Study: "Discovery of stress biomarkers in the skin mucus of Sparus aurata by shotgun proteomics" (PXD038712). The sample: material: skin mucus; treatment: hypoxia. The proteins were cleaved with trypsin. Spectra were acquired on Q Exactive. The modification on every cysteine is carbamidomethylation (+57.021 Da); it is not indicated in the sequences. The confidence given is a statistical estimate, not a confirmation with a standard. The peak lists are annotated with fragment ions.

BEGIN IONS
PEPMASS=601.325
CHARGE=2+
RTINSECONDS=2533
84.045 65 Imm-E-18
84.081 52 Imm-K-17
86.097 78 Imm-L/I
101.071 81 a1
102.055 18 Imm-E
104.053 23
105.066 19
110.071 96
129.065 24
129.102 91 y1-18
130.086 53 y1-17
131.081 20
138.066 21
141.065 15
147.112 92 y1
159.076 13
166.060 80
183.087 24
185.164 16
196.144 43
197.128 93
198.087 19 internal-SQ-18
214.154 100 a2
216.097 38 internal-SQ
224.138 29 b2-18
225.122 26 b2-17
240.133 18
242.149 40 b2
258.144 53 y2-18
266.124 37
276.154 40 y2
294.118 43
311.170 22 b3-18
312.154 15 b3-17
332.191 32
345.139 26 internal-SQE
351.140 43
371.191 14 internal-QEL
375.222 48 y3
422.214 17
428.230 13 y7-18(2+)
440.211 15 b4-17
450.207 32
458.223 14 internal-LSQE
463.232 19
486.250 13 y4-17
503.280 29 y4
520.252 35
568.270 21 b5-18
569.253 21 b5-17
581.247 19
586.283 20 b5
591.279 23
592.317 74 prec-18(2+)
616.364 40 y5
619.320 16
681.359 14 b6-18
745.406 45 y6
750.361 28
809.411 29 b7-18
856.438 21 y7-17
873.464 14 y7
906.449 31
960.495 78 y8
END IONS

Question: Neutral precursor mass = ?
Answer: Neutral mass = 2 × (m/z − 1.00728) = 1200.635 Da.

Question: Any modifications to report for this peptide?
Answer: No, none to report.

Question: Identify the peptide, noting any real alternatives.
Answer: QLSQELQVEK (confidence 0.99)